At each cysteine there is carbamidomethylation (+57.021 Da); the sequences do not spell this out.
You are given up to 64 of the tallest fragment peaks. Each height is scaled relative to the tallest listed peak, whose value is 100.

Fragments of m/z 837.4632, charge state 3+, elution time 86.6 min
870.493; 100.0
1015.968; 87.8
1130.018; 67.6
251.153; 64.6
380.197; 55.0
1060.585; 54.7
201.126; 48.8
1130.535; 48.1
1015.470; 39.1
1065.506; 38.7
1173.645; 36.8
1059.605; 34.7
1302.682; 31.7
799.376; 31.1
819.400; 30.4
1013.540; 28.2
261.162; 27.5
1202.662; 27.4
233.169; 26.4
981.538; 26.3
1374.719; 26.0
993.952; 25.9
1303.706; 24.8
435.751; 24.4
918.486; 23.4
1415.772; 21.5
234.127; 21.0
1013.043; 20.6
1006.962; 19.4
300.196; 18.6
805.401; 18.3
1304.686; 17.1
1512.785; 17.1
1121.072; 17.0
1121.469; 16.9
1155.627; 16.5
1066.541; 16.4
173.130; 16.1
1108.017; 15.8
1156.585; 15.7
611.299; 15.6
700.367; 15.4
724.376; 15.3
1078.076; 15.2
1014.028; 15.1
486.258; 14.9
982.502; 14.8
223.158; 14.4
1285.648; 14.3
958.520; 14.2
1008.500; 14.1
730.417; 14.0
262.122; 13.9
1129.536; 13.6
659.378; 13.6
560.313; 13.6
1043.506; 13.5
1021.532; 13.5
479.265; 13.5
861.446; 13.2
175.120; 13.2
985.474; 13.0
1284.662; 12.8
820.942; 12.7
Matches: {"DLKEPDRIVGEFLQPGGYHVLK": 0.60, "something else": 0.40}
Measured neutral mass: 2509.368 Da
Fragment matches:
* 201.126 = a2
* 435.751 = y8++
* 486.258 = b4
* 659.378 = y5
* 700.367 = b12++
* 820.942 = b14++
* 870.493 = y8
* 1013.043 = y18++
* 1013.540 = y18++ M+1
* 1512.785 = b13

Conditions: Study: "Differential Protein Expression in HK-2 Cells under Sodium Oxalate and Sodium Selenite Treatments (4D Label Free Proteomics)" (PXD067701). Organism(s): Homo sapiens. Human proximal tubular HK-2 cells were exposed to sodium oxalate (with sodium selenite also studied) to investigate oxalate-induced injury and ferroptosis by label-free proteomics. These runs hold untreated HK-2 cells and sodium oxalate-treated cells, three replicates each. Proteolytic enzyme: trypsin. Run on Q Exactive, fragmented with HCD.